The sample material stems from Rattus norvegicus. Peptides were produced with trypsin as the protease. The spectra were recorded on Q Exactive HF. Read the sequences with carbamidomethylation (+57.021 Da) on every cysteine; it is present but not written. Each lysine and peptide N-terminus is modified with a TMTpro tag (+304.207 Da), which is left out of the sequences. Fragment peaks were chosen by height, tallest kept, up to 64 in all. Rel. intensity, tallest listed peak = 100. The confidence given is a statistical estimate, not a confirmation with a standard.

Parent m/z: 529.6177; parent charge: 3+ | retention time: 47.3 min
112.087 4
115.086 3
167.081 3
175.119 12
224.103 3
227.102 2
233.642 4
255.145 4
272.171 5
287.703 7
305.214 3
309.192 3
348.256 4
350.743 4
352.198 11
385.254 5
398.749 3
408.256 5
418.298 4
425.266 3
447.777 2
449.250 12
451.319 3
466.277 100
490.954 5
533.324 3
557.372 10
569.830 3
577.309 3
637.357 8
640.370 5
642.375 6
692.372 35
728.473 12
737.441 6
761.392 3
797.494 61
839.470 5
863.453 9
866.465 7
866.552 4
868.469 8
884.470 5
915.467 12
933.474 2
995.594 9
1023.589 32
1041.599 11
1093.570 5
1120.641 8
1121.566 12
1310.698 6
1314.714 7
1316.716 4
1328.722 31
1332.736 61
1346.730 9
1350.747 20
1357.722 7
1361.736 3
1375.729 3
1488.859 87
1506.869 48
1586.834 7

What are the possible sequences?
LRPGS(ph)PEPPPR
P(correct): 0.99

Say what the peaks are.
112.087 = imm(R-NH3); 175.119 = y1; 227.102 = internal PE; 233.642 = y4++; 255.145 = y2-NH3; 272.171 = y2; 287.703 = b2++; 305.214 = cleaved tag; 352.198 = y3-NH3; 418.298 = b1; 447.777 = b6-H3PO4++; 449.250 = y4-NH3; 466.277 = y4; 557.372 = b2-NH3; 577.309 = y5-H2O; 692.372 = y6; 728.473 = b4; 761.392 = y7-H3PO4; 797.494 = b5-H3PO4; 915.467 = y9-H3PO4; 1023.589 = b7-H3PO4; 1093.570 = a7; 1120.641 = b8-H3PO4; 1121.566 = b7; 1586.834 = prec

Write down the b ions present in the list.
b1, b2, b4 and b7.

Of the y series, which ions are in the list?
y1, y2, y4 and y6.